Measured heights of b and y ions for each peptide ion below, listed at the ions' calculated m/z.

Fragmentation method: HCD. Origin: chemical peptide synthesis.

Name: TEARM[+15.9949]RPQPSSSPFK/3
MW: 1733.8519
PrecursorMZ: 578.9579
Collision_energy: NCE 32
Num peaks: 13
147.11 45 y1
231.10 4 b2
294.18 4 y2
375.20 3 y7(2+)
381.19 3 b6(2+)
391.23 14 y3
493.75 3 b8(2+)
585.79 3 b10(2+)
629.30 12 b11(2+)
672.82 100 b12(2+)
721.35 3 b13(2+)
749.38 44 y7
794.88 56 b14(2+)

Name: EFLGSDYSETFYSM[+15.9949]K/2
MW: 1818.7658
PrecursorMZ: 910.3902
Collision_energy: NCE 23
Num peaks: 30
147.11 9 y1
277.12 100 b2
294.15 14 y2
381.18 60 y3
390.20 20 b3
447.22 8 b4
534.26 7 b5
544.24 48 y4
586.25 2 y9(2+)
649.28 10 b6
687.28 3 y11(2+)
691.31 28 y5
715.79 9 y12(2+)
772.33 60 y13(2+)
792.36 39 y6
812.35 9 b7
845.87 5 y14(2+)
899.38 3 b8
921.40 25 y7
1008.43 64 y8
1028.42 3 b9
1129.47 3 b10
1171.50 40 y9
1276.54 2 b11
1286.52 38 y10
1373.56 27 y11
1430.58 81 y12
1439.60 3 b12
1526.63 2 b13
1543.66 17 y13

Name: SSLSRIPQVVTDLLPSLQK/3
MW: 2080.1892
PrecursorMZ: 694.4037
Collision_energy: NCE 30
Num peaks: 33
147.11 5 y1
175.07 7 b2
275.17 6 y2
286.67 1 y5(2+)
371.22 3 b7(2+)
375.19 1 b4
388.26 4 y3
435.25 25 b8(2+)
475.29 4 y4
484.78 48 b9(2+)
531.29 9 b5
534.31 18 b10(2+)
557.33 1 y10(2+)
572.34 100 y5
584.84 7 b11(2+)
642.35 14 b12(2+)
644.37 28 b6
685.42 30 y6
698.89 5 b13(2+)
719.42 4 y13(2+)
798.51 17 y7
869.48 35 b8
897.53 9 y16(2+)
913.54 25 y8
954.07 7 y17(2+)
968.55 46 b9
997.59 3 y18(2+)
1014.58 58 y9
1067.62 14 b10
1113.65 16 y10
1212.72 3 y11
1283.70 7 b12
1396.78 3 b13

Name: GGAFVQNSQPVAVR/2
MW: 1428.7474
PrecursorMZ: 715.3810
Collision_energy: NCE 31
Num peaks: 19
175.12 23 y1
186.09 17 b3
274.19 12 y2
333.16 44 b4
345.22 26 y3
432.22 21 b5
499.77 8 y9(2+)
541.35 86 y5
549.31 5 y10(2+)
560.28 14 b6
669.40 18 y6
674.33 3 b7
756.44 45 y7
761.36 2 b8
870.48 79 y8
889.42 2 b9
986.47 2 b10
998.54 100 y9
1097.61 36 y10

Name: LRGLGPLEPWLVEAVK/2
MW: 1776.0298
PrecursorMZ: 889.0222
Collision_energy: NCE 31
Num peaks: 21
147.11 41 y1
246.18 37 y2
270.19 7 b2
317.22 30 y3
440.30 6 b4
446.26 33 y4
467.28 8 b9(2+)
545.33 15 y5
560.32 41 b10(2+)
616.86 85 b11(2+)
666.40 55 b12(2+)
707.46 19 b7
730.92 51 b13(2+)
766.44 21 b14(2+)
836.50 100 b8
941.55 38 y8
1119.63 36 b10
1232.71 43 b11
1331.78 22 b12
1460.83 19 b13
1531.86 16 b14

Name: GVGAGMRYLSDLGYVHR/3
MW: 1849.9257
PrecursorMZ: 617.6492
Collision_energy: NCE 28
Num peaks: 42
156.59 1 y2(2+)
157.10 10 b2
175.12 4 y1
206.13 1 y3(2+)
214.12 6 b3
285.16 2 b4
287.66 2 y4(2+)
312.18 3 y2
316.17 3 y5(2+)
342.18 1 b5
372.71 6 y6(2+)
396.69 1 b8(2+)
411.25 5 y3
430.22 2 y7(2+)
453.24 1 b9(2+)
473.74 1 y8(2+)
496.75 1 b10(2+)
530.28 1 y9(2+)
554.27 3 b11(2+)
574.31 5 y4
610.81 1 b12(2+)
611.81 1 y10(2+)
629.32 1 b7
631.33 23 y5
639.32 1 b13(2+)
689.86 2 y11(2+)
720.85 1 b14(2+)
744.42 7 y6
755.39 3 y12(2+)
783.90 24 y13(2+)
792.38 2 b8
819.41 8 y14(2+)
838.91 4 b16(2+)
847.93 100 y15(2+)
859.44 3 y7
905.47 2 b9
946.47 5 y8
992.50 2 b10
1107.53 9 b11
1220.61 1 b12
1222.62 1 y10
1277.63 2 b13

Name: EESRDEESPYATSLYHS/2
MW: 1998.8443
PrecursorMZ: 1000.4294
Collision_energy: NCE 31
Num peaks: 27
243.11 100 y2
259.09 8 b2
406.17 34 y3
502.23 8 b4
519.26 7 y4
530.21 7 b9(2+)
606.29 15 y5
611.75 12 b10(2+)
617.25 6 b5
647.27 28 b11(2+)
697.79 8 b12(2+)
707.34 16 y6
741.30 5 b13(2+)
746.30 13 b6
778.37 13 y7
871.39 19 y15(2+)
875.34 18 b7
947.91 20 b16(2+)
962.37 27 b8
1038.49 10 y9
1125.52 8 y10
1222.49 14 b10
1293.52 16 b11
1394.57 9 b12
1481.60 14 b13
1594.69 31 b14
1757.75 58 b15

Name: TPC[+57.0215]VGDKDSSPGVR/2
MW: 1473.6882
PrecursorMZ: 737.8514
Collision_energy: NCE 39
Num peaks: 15
175.12 67 y1
199.11 17 b2
359.14 27 b3
428.26 38 y4
515.29 14 y5
558.79 4 y11(2+)
602.33 100 y6
638.80 4 y12(2+)
687.33 16 y13(2+)
717.35 30 y7
845.45 58 y8
960.47 14 y9
1017.50 80 y10
1116.56 34 y11
1276.59 18 y12

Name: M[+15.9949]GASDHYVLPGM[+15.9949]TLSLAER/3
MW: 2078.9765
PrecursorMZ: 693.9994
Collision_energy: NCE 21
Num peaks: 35
175.12 2 y1
205.06 1 b2
276.10 1 b3
304.16 1 y2
344.70 1 y6(2+)
375.20 3 y3
389.64 2 b7(2+)
395.23 1 y7(2+)
439.18 7 b8(2+)
468.74 2 y8(2+)
488.28 3 y4
495.72 16 b9(2+)
544.25 3 b10(2+)
545.78 100 y10(2+)
572.76 4 b11(2+)
575.31 17 y5
602.32 10 y11(2+)
615.22 1 b6
646.28 5 b12(2+)
696.80 6 b13(2+)
753.34 2 b14(2+)
778.28 1 b7
789.45 8 y7
796.86 1 b15(2+)
877.35 11 b8
888.92 1 b17(2+)
902.95 2 y16(2+)
936.48 2 y8
938.47 1 y17(2+)
966.98 1 y18(2+)
990.43 43 b9
993.50 4 y9
1090.56 11 y10
1144.51 2 b11
1203.64 1 y11

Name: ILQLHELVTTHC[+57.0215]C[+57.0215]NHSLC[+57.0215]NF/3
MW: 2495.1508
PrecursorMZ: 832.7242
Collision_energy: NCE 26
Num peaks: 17
227.18 45 b2
280.13 34 y2
355.23 60 b3
440.16 36 y3
468.32 23 b4
605.38 28 b5
734.42 31 b6
825.33 28 y13(2+)
847.50 29 b7
881.88 27 y14(2+)
946.40 28 y15(2+)
946.57 28 b8
972.46 35 b16(2+)
1014.93 100 y16(2+)
1029.01 30 b17(2+)
1071.47 57 y17(2+)
1135.50 72 y18(2+)

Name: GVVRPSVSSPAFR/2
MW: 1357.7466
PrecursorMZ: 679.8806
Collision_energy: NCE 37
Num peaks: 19
157.10 16 b2
175.12 54 y1
256.17 8 b3
322.19 5 y2
412.27 28 b4
474.25 9 y9(2+)
490.28 9 y4
577.31 4 y5
601.84 4 y11(2+)
664.34 12 y6
695.42 4 b7
763.41 9 y7
782.45 4 b8
850.44 8 y8
869.48 30 b9
947.49 100 y9
1037.57 22 b11
1184.64 8 b12
1202.66 4 y11

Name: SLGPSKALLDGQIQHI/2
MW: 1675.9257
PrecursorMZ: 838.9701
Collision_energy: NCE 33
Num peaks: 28
132.10 3 y1
201.12 12 b2
258.14 9 b3
269.16 100 y2
397.22 18 y3
510.30 8 y4
570.32 10 b6
584.32 9 b12(2+)
618.36 5 y11(2+)
641.36 24 b7
695.38 26 y6
710.40 12 y13(2+)
738.91 33 y14(2+)
754.45 15 b8
773.42 12 b15(2+)
795.45 4 y15(2+)
810.41 18 y7
867.53 12 b9
923.49 20 y8
982.56 15 b10
1036.58 23 y9
1107.62 31 y10
1167.64 20 b12
1235.71 7 y11
1280.72 10 b13
1322.74 4 y12
1408.78 15 b14
1476.82 3 y14